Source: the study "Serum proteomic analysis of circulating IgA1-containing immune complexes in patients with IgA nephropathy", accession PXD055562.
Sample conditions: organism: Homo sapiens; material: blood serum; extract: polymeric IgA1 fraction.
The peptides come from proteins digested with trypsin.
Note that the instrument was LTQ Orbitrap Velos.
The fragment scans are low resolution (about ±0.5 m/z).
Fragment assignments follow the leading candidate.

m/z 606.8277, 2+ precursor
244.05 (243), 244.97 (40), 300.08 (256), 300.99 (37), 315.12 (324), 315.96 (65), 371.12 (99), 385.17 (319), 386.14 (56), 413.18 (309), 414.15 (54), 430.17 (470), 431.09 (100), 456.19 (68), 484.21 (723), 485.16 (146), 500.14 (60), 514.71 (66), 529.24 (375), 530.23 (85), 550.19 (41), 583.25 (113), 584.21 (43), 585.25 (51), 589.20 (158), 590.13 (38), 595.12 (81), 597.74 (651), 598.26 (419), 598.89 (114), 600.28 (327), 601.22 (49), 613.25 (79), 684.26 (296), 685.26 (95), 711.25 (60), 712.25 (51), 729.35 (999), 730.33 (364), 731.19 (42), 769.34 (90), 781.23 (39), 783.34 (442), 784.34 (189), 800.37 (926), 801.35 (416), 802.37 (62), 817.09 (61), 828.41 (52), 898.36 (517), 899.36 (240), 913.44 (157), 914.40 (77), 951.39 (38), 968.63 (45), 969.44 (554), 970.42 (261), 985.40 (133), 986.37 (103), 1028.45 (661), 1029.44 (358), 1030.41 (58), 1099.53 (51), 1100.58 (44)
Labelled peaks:
244.05 → y2 +PK
315.12 → y3 +A
430.17 → y4 +D
529.24 → y5 +V
600.28 → y6 +A
729.35 → y7 +E
800.37 → y8 +A
913.44 → y9 +L
1028.45 → y10 +D
514.71 → y10²⁺
1099.53 → y11 +A
550.19 → y11²⁺
300.08 → b3 +IAD
413.18 → b4 +L
484.21 → b5 +A
613.25 → b6 +E
684.26 → b7 +A
783.34 → b8 +V
898.36 → b9 +D
969.44 → b10 +A
583.25 → y6-NH3
711.25 → y7-H2O
951.39 → b10-H2O
385.17 → a4
456.19 → a5
585.25 → a6
597.74 → parent-H2O²⁺
414.15 → b4 M+1
431.09 → y4 M+1
485.16 → b5 M+1
530.23 → y5 M+1
584.21 → y6-NH3 M+1
601.22 → y6 M+1
685.26 → b7 M+1
730.33 → y7 M+1
784.34 → b8 M+1
801.35 → y8 M+1
899.36 → b9 M+1
914.40 → y9 M+1
970.42 → b10 M+1
1029.44 → y10 M+1
1100.58 → y11 M+1
Putative IDs:
  IADLAEAVDAPK 99%
Formula: C53H89N13O19; Precursor mass error: +0.9 ppm; Intensity explained: 86%; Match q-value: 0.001; Residues whose order the peaks leave open: P11-K12